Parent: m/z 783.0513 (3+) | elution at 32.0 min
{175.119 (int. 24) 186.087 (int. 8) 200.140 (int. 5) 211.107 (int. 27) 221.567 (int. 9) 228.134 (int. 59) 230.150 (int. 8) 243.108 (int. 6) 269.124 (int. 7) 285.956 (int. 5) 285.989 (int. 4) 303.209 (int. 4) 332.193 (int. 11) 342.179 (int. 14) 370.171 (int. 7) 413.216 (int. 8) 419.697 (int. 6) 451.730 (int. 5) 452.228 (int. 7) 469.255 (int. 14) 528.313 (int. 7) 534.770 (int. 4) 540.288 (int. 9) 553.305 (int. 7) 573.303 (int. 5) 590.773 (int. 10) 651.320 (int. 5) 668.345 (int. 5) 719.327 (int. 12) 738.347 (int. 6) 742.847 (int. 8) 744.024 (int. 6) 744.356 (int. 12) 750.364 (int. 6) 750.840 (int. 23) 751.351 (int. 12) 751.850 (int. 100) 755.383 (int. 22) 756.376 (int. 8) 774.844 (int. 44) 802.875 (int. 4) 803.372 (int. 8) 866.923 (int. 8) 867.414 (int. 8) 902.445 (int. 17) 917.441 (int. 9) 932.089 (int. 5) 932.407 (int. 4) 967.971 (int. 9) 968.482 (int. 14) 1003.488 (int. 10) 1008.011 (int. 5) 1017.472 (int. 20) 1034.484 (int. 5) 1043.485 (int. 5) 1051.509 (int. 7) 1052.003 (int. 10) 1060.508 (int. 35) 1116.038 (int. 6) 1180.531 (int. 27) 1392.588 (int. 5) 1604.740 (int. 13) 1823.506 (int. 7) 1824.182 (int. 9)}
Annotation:
b2+	228.134
y20++	1060.508
y10+	1180.531
b2-NH3+	211.107
y7+	755.383
y9+	1017.472
y8+	902.445
b3+	342.179
y4+	469.255
y15+	1604.740
y3+	332.193
y19++	1003.488
y20-NH3++	1052.003
y10++	590.773
y5+	540.288
y18++	967.971
y17++	917.441
y15++ isotope	803.372
NA internal	186.087
TK internal	230.150
y16++	866.923
b4+	413.216
GPN internal	269.124
b11-NH3+	1051.509
y4-NH3+	452.228
y7-NH3+	738.347
QN internal	243.108
y6+	668.345
a2+	200.140
y8++	451.730
y6-NH3+	651.320
y15++	802.875
b11++	534.770
Top candidate: VQNATTKGPNGVYDFSQAHNAK
Chance of being right: 99%
Theoretical neutral mass: 2346.1353 Da | Precursor error: -1.4 ppm | Bond coverage: 15 of 21 | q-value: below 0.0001 | Protein: Melanoma-associated antigen D1 (MAGED1, Q9Y5V3) | Species: Homo sapiens | Order not fixed by the main ion series: V1-Q2, G8-G11, N20-K22

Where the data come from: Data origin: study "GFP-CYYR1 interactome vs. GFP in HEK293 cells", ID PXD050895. The biological source of the sample is Homo sapiens. Experimental condition: strain: HEK293; material: cell lysate; extract: GFP-Trap affinity pull-down. Enzyme: trypsin. MS instrument: Q Exactive HF-X | fragmentation: HCD.